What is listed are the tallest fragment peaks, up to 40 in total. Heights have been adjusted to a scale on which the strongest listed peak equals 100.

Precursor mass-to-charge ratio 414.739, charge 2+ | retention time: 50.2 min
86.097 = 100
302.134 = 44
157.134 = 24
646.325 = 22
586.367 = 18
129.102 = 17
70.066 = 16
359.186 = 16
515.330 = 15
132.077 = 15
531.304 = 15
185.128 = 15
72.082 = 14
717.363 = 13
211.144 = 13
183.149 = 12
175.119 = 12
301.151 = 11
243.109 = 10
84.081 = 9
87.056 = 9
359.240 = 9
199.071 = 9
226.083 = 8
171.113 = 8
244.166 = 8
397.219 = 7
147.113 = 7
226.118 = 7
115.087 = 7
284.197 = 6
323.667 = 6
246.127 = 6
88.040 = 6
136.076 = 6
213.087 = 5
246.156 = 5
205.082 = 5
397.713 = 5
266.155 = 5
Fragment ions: {"175.119": "y1", "246.156": "y2", "359.240": "y3", "515.330": "y5", "586.367": "y6", "243.109": "b2", "226.083": "b2-NH3", "87.056": "a1", "284.197": "VLA internal", "72.082": "imm V", "86.097": "imm L/I"}
Ranking:
1. NQAGVLAR	very strong, 99%
Monoisotopic mass: 827.4613 Da; Explained intensity: 38%; Measured neutral mass: 827.463 Da; Order not shown by the fragments: N1-Q2, G4-V5

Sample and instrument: Recorded for this sample: organism: Synechococcus; treatment: uninfected. Protein cleavage by trypsin. Spectra were recorded on Q Exactive using HCD fragmentation.